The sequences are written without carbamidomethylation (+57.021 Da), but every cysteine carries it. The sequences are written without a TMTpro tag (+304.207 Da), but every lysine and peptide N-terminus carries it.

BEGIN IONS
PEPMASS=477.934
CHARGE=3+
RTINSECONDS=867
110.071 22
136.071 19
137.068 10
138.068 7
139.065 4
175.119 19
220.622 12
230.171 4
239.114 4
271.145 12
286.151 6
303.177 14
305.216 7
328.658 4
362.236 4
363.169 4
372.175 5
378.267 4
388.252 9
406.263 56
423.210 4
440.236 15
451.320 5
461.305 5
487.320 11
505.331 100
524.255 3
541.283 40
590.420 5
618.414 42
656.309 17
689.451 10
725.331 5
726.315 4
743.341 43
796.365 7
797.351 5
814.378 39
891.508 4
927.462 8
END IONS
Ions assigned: 175.119 y1 +R | 303.177 y2 +Q | 440.236 y3 +H | 220.622 y3++ | 541.283 y4 +T | 271.145 y4++ | 656.309 y5 +D | 328.658 y5++ | 743.341 y6 +S | 372.175 y6++ | 814.378 y7 +A | 927.462 y8 +L | 406.263 b1 +T | 505.331 b2 +V | 618.414 b3 +L | 689.451 b4 +A | 891.508 b6 +SD | 286.151 y2-NH3 | 423.210 y3-NH3 | 524.255 y4-NH3 | 725.331 y6-H2O | 726.315 y6-NH3 | 363.169 y6-H2O++ | 796.365 y7-H2O | 797.351 y7-NH3 | 487.320 b2-H2O | 378.267 a1 | 590.420 a3 | 239.114 TH internal | 110.071 imm(H) | 305.216 intact tag
Candidate: TVLASDTHQR
Confidence: very strong
PTMs: only the fixed ones | Explained intensity: 89% | Bonds covered: 9 of 9 | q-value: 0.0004 | From protein: WD repeat-containing protein 26 (WDR26, Q9H7D7) | Protein's organism: Homo sapiens | Neutral mass: 1430.780 Da | Order not shown by the fragments: none

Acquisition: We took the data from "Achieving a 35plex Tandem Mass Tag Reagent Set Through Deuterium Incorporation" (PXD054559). Source species: Homo sapiens. Cell lysis in 8 M urea/EPPS, reduction (TCEP), alkylation (iodoacetamide), chloroform-methanol precipitation, Lys-C/trypsin digestion, TMTpro/TMTproD labelling with bridge channel, pooling, Sep-Pak desalting; Orbitrap Exploris 480 / Eclipse LC-MS/MS. Sample conditions: material: cells. The proteins were cleaved with trypsin. Dissociation method: HCD.